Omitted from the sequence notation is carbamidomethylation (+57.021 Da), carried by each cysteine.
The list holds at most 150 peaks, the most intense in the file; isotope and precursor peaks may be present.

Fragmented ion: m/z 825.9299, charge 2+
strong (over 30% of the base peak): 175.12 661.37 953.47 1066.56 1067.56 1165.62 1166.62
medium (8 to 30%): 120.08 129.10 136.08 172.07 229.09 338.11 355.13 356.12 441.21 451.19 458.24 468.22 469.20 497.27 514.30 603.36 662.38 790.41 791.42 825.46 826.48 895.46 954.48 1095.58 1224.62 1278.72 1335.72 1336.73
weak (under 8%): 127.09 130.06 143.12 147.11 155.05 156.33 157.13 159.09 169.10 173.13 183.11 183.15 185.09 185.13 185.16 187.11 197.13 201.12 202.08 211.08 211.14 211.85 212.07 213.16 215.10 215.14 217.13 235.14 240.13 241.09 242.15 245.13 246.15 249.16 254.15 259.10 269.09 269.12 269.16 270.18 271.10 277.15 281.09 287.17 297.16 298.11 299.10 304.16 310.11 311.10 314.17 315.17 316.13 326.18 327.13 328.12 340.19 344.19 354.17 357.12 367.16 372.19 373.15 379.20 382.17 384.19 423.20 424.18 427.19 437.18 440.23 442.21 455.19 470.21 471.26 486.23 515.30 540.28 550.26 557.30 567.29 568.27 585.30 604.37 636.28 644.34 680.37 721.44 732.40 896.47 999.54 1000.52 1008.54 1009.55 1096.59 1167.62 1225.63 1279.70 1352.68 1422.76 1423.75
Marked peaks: 1165.62 is y9, 1066.56 is y8, 953.47 is y7, 1166.62 is y9 iso1, 1067.56 is y8 iso1, 661.37 is y5, 175.12 is y1, 514.30 is y4, 790.41 is y6, 356.12 is b5-NH3, 954.48 is y7 iso1, 1335.72 is y11, 120.08 is imm F, 469.20 is b6-NH3, 172.07 is b2, 497.27 is y4-NH3, 1336.73 is y11 iso1, 458.24 is a6, 136.08 is imm Y, 355.13 is b5-H2O, 662.38 is y5 iso1, 468.22 is b6-H2O, 229.09 is b3, 791.42 is y6 iso1, 1422.76 is y12, 568.27 is b7-NH3, 373.15 is b5, 486.23 is b6, 515.30 is y4 iso1, 212.07 is b3-NH3, 644.34 is y5-NH3, 298.11 is b4-H2O, 316.13 is b4, 155.05 is b2-NH3, 183.15 is internal PL-CO, 340.19 is internal PLE, 249.16 is internal LY-CO, 299.10 is b4-NH3, 567.29 is b7-H2O, 217.13 is internal FP-CO, 304.16 is y2, 213.16 is internal IV, 1167.62 is y9 iso2, 277.15 is internal LY, 270.18 is internal GIV, 202.08 is internal GGS, 185.16 is internal IV-CO, 211.14 is internal PL, 315.17 is internal GSGI, 245.13 is internal FP, 357.12 is b5-NH3 iso1, 585.30 is b7, 259.10 is internal GGSG, 680.37 is b8-H2O, 211.08 is b3-H2O
Rank 1: NGGSGIVLYEFPLER, near certain, 99%
PTMs: none
Elemental formula: C75H115N19O23
Matched intensity: 69%
Bonds covered: 12 of 14
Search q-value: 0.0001
Protein: Laminin G domain-containing protein (DPMN_186673, A0A9D4I9K3)
Location: 202-216
Organism: Dreissena polymorpha
Order not fixed by the main ion series: N1-G2, P12-L13

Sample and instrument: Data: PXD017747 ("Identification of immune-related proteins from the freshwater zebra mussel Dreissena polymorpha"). The sample comes from Dreissena polymorpha. The enzyme used for digestion was trypsin. The instrument used was Q Exactive HF.